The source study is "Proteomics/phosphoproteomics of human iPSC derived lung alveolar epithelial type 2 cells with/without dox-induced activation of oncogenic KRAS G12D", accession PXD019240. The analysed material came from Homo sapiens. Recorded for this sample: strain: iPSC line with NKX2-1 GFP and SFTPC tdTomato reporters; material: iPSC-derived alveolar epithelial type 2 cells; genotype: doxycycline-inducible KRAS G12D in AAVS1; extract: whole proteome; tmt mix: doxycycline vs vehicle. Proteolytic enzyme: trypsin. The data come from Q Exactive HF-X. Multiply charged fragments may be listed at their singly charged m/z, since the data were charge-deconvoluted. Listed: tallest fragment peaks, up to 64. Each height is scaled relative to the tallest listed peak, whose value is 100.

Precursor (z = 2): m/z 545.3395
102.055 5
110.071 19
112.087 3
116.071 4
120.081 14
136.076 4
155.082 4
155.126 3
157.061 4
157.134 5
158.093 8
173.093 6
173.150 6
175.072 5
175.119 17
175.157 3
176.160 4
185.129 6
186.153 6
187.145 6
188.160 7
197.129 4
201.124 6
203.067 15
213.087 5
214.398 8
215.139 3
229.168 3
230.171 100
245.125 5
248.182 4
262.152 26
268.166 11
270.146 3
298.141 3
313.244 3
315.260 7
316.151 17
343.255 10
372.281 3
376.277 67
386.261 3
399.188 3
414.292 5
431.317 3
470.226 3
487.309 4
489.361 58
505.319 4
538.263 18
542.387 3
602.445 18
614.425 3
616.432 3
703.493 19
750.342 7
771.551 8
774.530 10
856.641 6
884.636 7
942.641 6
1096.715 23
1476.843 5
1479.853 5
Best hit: SDIATLLK(+229.16)
Confidence in the match: 99%
Calculated mass: 1088.6644 Da | Backbone bonds with an ion: 6 of 7 | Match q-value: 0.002 | Source protein: Ubiquitin carboxyl-terminal hydrolase 15 (USP15, Q9Y4E8) | Residues: 14-21 | Taxon: Homo sapiens | Precursor neutral mass: 1088.664 Da
Fragment annotation: [(175.07, "a2"), (203.07, "b2"), (230.17, "tag ion"), (298.14, "b3-H2O"), (316.15, "b3"), (376.28, "y1"), (470.23, "b5-H2O"), (489.36, "y2"), (602.45, "y3"), (703.49, "y4"), (774.53, "y5")]